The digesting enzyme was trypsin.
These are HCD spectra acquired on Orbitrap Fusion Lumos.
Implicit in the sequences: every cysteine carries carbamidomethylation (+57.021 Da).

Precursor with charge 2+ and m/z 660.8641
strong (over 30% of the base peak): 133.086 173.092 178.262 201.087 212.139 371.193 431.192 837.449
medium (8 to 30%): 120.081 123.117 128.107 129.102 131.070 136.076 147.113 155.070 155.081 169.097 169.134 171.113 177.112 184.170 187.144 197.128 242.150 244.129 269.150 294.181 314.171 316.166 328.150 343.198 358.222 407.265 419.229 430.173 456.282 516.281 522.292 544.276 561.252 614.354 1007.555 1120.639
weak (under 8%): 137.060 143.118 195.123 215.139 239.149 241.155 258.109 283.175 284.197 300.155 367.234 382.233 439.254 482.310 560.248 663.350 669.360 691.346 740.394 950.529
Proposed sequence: AELGLPAFDLFK
Assignment confidence: very strong
Chemical formula: C64H97N13O17
Theoretical neutral mass: 1319.7125 Da
Bonds covered: 10 of 11
Matched peaks: 120.081 is imm F, 129.102 is y1-H2O, 147.113 is y1, 173.092 is a2, 201.087 is b2, 284.197 is internal-LGL, 294.181 is y2, 300.155 is internal-ELG, 314.171 is b3, 316.166 is internal-PAF, 343.198 is a4, 371.193 is b4, 407.265 is y3, 419.229 is y7²⁺, 431.192 is internal-PAFD, 522.292 is y4, 544.276 is internal-PAFDL, 669.360 is y5, 691.346 is internal-PAFDLF, 740.394 is y6, 837.449 is y7, 950.529 is y8, 1007.555 is y9, 1120.639 is y10